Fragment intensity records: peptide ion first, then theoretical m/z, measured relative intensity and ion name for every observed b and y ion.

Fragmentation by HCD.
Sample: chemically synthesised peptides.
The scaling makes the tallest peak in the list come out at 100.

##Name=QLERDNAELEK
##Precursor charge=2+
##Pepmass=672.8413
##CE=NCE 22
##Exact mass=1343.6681
mass/charge  INTENSITY  ion
147.113  100  y1
242.150  8  b2
276.155  76  y2
371.193  13  b3
389.239  87  y3
478.725  36  b8^2
487.749  15  y8^2
518.282  10  y4
535.267  25  b9^2
589.319  8  y5
599.789  49  b10^2
642.321  67  b5
703.362  50  y6
756.363  10  b6
827.401  12  b7
956.443  89  b8
974.490  14  y8
1069.527  88  b9
1198.570  100  b10

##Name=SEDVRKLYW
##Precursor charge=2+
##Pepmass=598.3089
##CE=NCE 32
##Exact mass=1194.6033
mass/charge  INTENSITY  ion
205.097  100  y1
217.082  37  b2
332.109  25  b3
368.160  67  y2
414.732  23  b7^2
432.758  57  y6^2
490.272  23  y7^2
496.264  51  b8^2
554.793  17  y8^2
587.278  15  b5
715.373  55  b6
828.457  82  b7
864.509  25  y6
979.536  51  y7
991.521  75  b8

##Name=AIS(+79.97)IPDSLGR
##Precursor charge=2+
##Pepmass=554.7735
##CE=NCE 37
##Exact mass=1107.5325
mass/charge  INTENSITY  ion
175.119  7  y1
185.128  8  b2
232.140  2  y2
322.672  9  y6^2
345.224  1  y3
352.127  7  b3
432.257  32  y4
547.283  5  y5
644.336  100  y6
757.420  5  y7
924.419  1  y8

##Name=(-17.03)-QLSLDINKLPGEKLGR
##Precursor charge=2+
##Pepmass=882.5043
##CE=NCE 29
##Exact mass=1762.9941
mass/charge  INTENSITY  ion
175.119  3  y1
232.140  5  y2
312.155  4  b3
345.224  4  y3
425.239  7  b4
473.319  8  y4
499.311  2  y9^2
540.266  38  b5
556.333  7  y10^2
612.875  23  y11^2
653.350  10  b6
659.383  4  y6
670.388  6  y12^2
726.930  2  y13^2
756.436  100  y7
767.393  1  b7
770.446  5  y14^2
869.520  35  y8
895.488  2  b8
997.615  13  y9
1008.572  24  b9
1105.625  1  b10
1111.658  19  y10
1224.742  4  y11
1339.769  5  y12

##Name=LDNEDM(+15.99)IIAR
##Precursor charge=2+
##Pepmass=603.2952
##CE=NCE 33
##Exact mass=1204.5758
mass/charge  INTENSITY  ion
175.119  42  y1
229.118  61  b2
246.156  91  y2
310.183  1  y5^2
343.161  21  b3
359.240  79  y3
367.697  1  y6^2
432.218  2  y7^2
472.204  11  b4
472.324  52  y4
489.240  8  y8^2
587.231  4  b5
619.360  49  y5
734.266  5  b6
734.387  100  y6
847.350  3  b7
863.429  45  y7
960.434  12  b8
977.472  63  y8
1092.499  66  y9

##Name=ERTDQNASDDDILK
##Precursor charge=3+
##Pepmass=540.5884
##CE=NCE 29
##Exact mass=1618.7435
mass/charge  INTENSITY  ion
147.113  13  y1
260.197  19  y2
286.151  4  b2
315.646  3  b5^2
372.667  17  b6^2
373.281  8  y3
408.186  18  b7^2
488.308  9  y4
502.226  29  b4
603.335  21  y5
630.284  51  b5
718.362  55  y6
744.327  57  b6
805.394  100  y7
815.364  11  b7
876.431  20  y8
990.474  6  y9

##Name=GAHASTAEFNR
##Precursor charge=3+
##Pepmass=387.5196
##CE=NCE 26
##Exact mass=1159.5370
mass/charge  INTENSITY  ion
175.119  14  y1
218.619  10  y3^2
263.124  2  b6^2
266.125  13  b3
289.162  27  y2
298.643  2  b7^2
337.162  16  b4
424.194  8  b5
436.230  100  y3
525.242  21  b6
565.273  68  y4
596.279  18  b7
636.310  10  y5
725.321  6  b8

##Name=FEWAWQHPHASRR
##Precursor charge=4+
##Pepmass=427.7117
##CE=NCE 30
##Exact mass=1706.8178
mass/charge  INTENSITY  ion
175.119  24  y1
245.148  2  y4^2
277.118  20  b2
313.678  8  y5^2
362.204  59  y6^2
392.204  5  y9^3
415.883  9  y10^3
430.734  35  y7^2
477.910  2  y11^3
489.289  5  y4
494.763  51  y8^2
587.802  81  y9^2
623.321  100  y10^2
626.348  2  y5
723.401  13  y6